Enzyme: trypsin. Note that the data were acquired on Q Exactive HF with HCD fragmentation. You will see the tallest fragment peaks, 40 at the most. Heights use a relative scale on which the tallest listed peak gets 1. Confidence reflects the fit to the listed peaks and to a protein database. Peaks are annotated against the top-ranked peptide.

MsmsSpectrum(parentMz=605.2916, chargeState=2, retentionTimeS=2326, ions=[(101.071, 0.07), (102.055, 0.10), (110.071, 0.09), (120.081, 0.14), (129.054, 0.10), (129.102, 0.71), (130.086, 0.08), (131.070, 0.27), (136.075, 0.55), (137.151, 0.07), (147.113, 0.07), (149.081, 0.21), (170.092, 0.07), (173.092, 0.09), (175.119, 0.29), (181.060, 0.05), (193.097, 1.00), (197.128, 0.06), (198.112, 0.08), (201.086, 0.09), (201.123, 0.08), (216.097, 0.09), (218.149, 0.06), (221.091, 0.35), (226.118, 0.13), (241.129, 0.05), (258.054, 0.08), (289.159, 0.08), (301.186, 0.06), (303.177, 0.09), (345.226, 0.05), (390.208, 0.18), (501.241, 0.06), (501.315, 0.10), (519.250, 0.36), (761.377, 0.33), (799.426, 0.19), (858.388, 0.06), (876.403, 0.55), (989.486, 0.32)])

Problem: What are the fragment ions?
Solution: 102.055 (Imm-E), 136.075 (Imm-Y), 175.119 (y1), 193.097 (a2), 216.097 (internal TN), 221.091 (b2), 289.159 (y2), 390.208 (y3), 501.241 (y4-H2O), 519.250 (y4), 761.377 (y5), 858.388 (y6-H2O), 876.403 (y6), 989.486 (y7)

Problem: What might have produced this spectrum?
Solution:
#1 GYLDK[Glutaryl]ETNR, 0.90

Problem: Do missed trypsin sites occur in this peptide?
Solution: It has none.

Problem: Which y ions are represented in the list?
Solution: y1, y2, y3, y4, y5, y6 and y7.

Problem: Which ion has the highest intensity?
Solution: m/z 193.097 is a2: the first 2 residues (GY), charge 1+, minus CO.

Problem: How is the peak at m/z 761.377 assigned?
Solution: For m/z 761.377, the assignment is y5: the last 5 residues (KETNR), charge 1+.